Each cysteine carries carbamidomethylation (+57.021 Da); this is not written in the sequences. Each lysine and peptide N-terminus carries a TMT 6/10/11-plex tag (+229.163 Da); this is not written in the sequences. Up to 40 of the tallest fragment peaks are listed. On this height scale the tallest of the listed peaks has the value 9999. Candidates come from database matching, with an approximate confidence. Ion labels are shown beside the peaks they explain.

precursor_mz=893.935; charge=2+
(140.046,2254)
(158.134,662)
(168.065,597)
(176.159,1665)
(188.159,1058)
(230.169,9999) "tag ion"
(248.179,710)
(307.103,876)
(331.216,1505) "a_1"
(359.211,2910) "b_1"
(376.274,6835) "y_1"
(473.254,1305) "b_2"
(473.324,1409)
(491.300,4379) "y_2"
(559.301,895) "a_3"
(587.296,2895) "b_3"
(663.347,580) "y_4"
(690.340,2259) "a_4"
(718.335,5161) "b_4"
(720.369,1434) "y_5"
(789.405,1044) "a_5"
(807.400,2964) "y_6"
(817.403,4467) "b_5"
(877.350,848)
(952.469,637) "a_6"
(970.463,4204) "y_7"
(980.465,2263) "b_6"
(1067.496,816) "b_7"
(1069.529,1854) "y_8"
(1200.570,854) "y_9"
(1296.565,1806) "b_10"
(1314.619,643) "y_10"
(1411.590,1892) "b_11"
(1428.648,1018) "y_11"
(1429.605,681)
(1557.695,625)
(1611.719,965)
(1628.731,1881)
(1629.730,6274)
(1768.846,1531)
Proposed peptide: ENNMVYSGGDDK [high, 99%]
Modifications: only the fixed ones; Chemical formula: C69[13C]8H121N17[15N]2O27S; Calculated monoisotopic mass: 1785.8609 Da; Matched intensity: 75%; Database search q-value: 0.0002; Observed mass: 1785.855 Da; Order taken from the database: G9-D10

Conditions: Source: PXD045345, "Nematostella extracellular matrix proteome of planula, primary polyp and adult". Sample from Nematostella vectensis. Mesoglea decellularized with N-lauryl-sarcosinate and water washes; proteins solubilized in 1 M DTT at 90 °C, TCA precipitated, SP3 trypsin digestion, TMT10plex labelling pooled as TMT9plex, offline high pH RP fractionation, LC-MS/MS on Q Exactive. Conditions of this sample: material: decellularized mesoglea (extracellular matrix). Proteins were cut into peptides with trypsin. The instrument was Q Exactive.